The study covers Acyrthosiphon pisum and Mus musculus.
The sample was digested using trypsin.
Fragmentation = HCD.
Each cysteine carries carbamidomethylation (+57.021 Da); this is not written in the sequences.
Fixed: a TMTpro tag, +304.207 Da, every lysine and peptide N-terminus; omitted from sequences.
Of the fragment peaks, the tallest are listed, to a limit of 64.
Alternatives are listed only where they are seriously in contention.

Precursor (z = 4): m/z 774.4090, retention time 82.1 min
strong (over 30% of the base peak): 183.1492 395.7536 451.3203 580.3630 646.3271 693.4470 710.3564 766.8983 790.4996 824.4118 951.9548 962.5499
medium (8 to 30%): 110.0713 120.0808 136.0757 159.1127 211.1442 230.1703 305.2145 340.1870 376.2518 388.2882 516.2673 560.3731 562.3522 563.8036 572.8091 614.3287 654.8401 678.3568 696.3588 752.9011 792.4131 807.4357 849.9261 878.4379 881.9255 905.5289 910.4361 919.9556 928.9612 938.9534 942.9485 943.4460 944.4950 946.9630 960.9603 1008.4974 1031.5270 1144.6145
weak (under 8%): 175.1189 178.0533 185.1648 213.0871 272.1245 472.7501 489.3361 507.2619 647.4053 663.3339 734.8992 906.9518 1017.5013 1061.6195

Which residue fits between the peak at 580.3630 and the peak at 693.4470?
The spacing comes out at 113.0840. That corresponds to leucine or isoleucine (L/I), residue mass 113.0841.

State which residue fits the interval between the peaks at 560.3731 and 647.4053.
gap=87.0322; residue=serine (S); residue mass=87.0320

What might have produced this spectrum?
ALASCHSLM(ox)QLDDGTLVGDPLEK (very high)

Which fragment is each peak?
m/z 790.4996: y4
m/z 580.3630: y2
m/z 951.9548: b15-H2O++
m/z 451.3203: y1
m/z 710.3564: b10++
m/z 395.7536: y4++
m/z 693.4470: y3
m/z 646.3271: b9++
m/z 183.1492: internal PL-CO
m/z 824.4118: b12++
m/z 962.5499: y6
m/z 766.8983: b11++
m/z 960.9603: b15++
m/z 881.9255: b13++
m/z 910.4361: b14++
m/z 110.0713: H immonium
m/z 211.1442: internal PL
m/z 516.2673: b7++
m/z 944.4950: b6
m/z 572.8091: b8++
m/z 562.3522: y2-H2O
m/z 807.4357: b5
m/z 563.8036: b8-H2O++
m/z 1008.4974: b16-H2O++
m/z 1031.5270: b7
m/z 1144.6145: b8
m/z 305.2145: intact tag
m/z 340.1870: internal PLE
m/z 905.5289: y5
m/z 376.2518: b1
m/z 560.3731: b3
m/z 489.3361: b2
m/z 1017.5013: b16++
m/z 507.2619: b7-H2O++
m/z 647.4053: b4
m/z 1061.6195: y7
m/z 272.1245: internal VGD
m/z 213.0871: internal DP
m/z 472.7501: b6++

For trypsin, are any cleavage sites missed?
No missed sites.